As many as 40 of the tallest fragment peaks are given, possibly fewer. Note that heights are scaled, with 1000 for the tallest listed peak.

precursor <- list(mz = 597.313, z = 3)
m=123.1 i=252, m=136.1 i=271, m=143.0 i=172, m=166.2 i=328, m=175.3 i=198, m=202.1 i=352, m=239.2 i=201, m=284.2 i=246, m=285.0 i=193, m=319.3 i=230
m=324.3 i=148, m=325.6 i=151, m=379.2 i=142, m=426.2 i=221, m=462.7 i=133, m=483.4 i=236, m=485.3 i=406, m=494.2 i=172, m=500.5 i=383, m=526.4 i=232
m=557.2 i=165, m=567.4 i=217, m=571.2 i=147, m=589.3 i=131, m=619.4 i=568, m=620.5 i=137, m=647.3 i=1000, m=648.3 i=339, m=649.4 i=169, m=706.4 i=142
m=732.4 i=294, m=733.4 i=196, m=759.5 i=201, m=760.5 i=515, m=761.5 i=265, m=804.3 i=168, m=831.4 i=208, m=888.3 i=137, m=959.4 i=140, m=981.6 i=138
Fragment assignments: 166.2 y1 | 589.3 y5 | 759.5 y7 | 888.3 y8 | 959.4 y9 | 500.5 b4 | 647.3 b5 | 324.3 b5++ | 760.5 b6 | 831.4 b7 | 571.2 y5-H2O | 483.4 b4-NH3 | 619.4 a5 | 648.3 b5 13C | 761.5 b6 13C
Top hit: RTELFIAAEGIHTGQF (0.99)
PTMs: none
Calculated mass: 1788.9159 Da
Matched intensity: 48%
Bonds covered: 8 of 15
Neutral mass: 1788.917 Da
Cleavage: one end was not made by the enzyme

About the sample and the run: Sample from Homo sapiens. Conditions of this sample: strain: U2OS; material: whole cell extract; treatment: paclitaxel (mitotic arrest); dose: 1 µg/ml; time: 18 h; extract: anti-GFP affinity purification, on-bead digest. Proteins were cut into peptides with trypsin. Note that the instrument was Orbitrap Fusion. The fragment scans are low resolution (about ±0.5 m/z).